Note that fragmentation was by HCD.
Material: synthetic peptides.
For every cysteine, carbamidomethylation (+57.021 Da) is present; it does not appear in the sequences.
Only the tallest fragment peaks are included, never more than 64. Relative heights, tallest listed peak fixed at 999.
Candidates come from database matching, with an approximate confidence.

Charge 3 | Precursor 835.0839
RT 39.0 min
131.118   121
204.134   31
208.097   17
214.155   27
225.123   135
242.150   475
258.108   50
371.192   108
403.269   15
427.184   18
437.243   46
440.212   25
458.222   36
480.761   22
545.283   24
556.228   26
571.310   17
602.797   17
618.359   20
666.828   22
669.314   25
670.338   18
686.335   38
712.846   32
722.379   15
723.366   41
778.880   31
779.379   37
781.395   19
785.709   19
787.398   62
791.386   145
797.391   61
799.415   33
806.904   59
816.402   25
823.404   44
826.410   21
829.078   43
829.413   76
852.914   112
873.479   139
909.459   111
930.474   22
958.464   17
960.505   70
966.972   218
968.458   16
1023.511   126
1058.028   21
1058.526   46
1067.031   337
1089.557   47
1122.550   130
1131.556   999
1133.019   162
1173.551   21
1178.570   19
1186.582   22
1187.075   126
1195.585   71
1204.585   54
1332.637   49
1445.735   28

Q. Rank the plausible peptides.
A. {"IQESLDLMQLQDESPGTSQAKGK": "near certain"}

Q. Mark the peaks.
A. {"y2": 204.134, "y4": 403.269, "y6": 618.359, "y9": 873.479, "y9++": 437.243, "y10": 960.505, "y10++": 480.761, "y11": 1089.557, "y11++": 545.283, "y12": 1204.585, "y12++": 602.797, "y13": 1332.637, "y13++": 666.828, "y14": 1445.735, "y14++": 723.366, "y15++": 787.398, "y16++": 852.914, "y17++": 909.459, "y18++": 966.972, "y19++": 1023.511, "y20++": 1067.031, "y21++": 1131.556, "y22++": 1195.585, "y22+++": 797.391, "b2": 242.150, "b3": 371.192, "b4": 458.222, "b5": 571.310, "b6": 686.335, "b7": 799.415, "b8": 930.474, "b9": 1058.526, "y12-H2O": 1186.582, "y15-NH3++": 778.880, "y18-NH3++": 958.464, "y20-H2O++": 1058.028, "y21-H2O++": 1122.550, "y22-NH3++": 1187.075, "b2-NH3": 225.123, "b4-H2O": 440.212, "b6-NH3": 669.314, "a2": 214.155, "parent-H2O+++": 829.078, "parent-NH3+++": 829.413, "internal-QE": 258.108, "y15-NH3++ iso1": 779.379}